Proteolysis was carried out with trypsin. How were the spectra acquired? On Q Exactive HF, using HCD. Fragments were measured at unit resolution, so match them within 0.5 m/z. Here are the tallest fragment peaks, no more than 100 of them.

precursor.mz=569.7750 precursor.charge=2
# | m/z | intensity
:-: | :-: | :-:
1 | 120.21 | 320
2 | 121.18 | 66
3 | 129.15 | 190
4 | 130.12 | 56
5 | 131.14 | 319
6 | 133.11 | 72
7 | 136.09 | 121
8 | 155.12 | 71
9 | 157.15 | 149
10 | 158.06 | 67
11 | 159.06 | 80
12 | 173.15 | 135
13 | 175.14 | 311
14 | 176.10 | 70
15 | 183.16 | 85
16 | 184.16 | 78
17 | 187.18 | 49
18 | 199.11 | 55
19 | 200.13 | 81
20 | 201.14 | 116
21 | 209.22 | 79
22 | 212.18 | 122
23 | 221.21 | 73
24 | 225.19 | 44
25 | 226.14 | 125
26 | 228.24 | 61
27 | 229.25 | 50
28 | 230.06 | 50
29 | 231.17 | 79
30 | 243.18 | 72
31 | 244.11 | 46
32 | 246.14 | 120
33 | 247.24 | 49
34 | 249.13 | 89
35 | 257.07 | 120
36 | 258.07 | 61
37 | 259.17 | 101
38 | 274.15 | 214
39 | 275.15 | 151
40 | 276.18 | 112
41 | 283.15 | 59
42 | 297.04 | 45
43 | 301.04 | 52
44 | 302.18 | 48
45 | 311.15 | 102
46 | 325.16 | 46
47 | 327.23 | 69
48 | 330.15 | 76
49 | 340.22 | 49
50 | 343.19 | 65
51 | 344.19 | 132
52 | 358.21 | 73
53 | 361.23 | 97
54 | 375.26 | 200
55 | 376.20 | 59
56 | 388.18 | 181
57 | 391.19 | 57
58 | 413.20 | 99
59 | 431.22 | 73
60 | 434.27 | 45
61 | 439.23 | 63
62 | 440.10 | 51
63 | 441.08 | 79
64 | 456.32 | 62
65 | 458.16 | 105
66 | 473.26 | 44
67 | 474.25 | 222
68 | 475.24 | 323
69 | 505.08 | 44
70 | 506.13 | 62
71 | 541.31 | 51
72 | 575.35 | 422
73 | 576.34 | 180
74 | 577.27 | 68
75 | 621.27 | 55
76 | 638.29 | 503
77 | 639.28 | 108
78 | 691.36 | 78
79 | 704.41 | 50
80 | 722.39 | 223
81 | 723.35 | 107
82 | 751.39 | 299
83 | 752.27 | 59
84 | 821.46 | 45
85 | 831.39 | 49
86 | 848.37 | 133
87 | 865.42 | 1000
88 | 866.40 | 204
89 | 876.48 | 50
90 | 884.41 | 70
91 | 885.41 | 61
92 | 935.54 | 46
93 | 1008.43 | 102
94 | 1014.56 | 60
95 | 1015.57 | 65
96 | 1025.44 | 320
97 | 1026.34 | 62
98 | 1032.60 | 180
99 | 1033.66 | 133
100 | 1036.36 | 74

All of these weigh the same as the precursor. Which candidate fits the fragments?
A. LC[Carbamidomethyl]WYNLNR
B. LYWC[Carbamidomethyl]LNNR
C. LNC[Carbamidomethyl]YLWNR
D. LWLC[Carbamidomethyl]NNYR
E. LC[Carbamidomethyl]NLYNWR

E, LC[Carbamidomethyl]NLYNWR.

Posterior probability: 0.99
Ions assigned: 136.09 [imm. Y]; 157.15 [y1-H2O]; 159.06 [imm. W]; 175.14 [y1]; 246.14 [a2]; 274.15 [b2]; 343.19 [y2-H2O]; 344.19 [y2-NH3]; 361.23 [y2]; 388.18 [b3]; 458.16 [y3-NH3]; 473.26 [a4]; 475.24 [y3]; 621.27 [y4-NH3]; 638.29 [y4]; 639.28 [y4 iso1]; 751.39 [y5]; 752.27 [y5 iso1]; 848.37 [y6-NH3]; 865.42 [y6]; 866.40 [y6 iso1]; 1008.43 [y7-NH3]; 1025.44 [y7]; 1026.34 [y7 iso1]